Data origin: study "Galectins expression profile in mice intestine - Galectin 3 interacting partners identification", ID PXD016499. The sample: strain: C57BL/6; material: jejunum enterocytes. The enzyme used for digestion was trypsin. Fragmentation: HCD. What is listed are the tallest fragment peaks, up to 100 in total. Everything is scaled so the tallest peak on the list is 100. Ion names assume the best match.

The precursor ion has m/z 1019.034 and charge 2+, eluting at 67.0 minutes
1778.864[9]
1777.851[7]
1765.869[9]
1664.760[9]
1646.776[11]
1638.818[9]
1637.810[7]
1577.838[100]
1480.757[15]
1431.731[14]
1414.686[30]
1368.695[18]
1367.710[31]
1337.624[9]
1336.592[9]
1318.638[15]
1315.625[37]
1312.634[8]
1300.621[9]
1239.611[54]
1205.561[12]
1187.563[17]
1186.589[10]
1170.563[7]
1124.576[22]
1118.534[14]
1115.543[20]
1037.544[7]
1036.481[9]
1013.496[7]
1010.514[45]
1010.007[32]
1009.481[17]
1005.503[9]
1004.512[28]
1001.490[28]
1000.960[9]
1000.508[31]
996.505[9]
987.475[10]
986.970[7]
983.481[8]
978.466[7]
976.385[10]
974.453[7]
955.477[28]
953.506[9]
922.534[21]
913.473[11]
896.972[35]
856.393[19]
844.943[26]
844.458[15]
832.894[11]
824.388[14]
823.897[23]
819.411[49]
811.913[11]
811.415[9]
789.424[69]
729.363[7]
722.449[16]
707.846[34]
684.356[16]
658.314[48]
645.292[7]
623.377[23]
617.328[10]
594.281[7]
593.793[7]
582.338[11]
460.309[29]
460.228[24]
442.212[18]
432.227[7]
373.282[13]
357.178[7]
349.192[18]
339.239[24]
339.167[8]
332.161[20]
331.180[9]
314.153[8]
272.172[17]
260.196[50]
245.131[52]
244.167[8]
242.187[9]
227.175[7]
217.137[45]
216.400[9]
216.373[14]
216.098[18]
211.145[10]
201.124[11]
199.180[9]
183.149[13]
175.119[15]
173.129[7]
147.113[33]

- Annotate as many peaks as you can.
  y1 (147.113); y2 (260.196); y3 (373.282); y4 (460.309); y5 (623.377); y6 (722.449); y8 (922.534); y9 (1037.544); y10 (1124.576); y11 (1239.611); y12 (1367.710); y12++ (684.356); y14 (1577.838); y14++ (789.424); y16++ (896.972); y17++ (953.506); b2 (245.131); b3 (332.161); b4 (460.228); b8 (913.473); b9 (1000.508); b10 (1115.543); b11 (1186.589); b11++ (593.793); b12 (1315.625); b12++ (658.314); b13 (1414.686); b13++ (707.846); b15 (1664.760); b15++ (832.894); b16 (1777.851); y2-H2O (242.187); y15-H2O++ (844.458); y15-NH3++ (844.943); b3-H2O (314.153); b4-H2O (442.212); b9-NH3 (983.481); b15-H2O (1646.776); b15-H2O++ (823.897); b15-NH3++ (824.388); a2 (217.137); a4 (432.227); precursor-H2O++ (1010.007); precursor-NH3++ (1010.514); int LS-CO (173.129); int PL-CO (183.149); int II-CO (199.180); int LS (201.124); int PL (211.145); int SQ (216.098); int II (227.175); int PLK (339.239); b16 isotope (1778.864)

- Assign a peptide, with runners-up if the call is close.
  #1 MLSQPLKDSDAEVYSIIK, probability 0.99

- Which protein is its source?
  Serine hydroxymethyltransferase, cytosolic (Shmt1, P50431), residues 15 to 32.

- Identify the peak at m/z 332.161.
  The peak at m/z 332.161 belongs to b3, i.e. the first 3 residues (MLS), charge 1+.

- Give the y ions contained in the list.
  y1, y2, y3, y4, y5, y6, y8, y9, y10, y11, y12, y14, y16 and y17.

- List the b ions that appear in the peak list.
  b2, b3, b4, b8, b9, b10, b11, b12, b13, b15 and b16.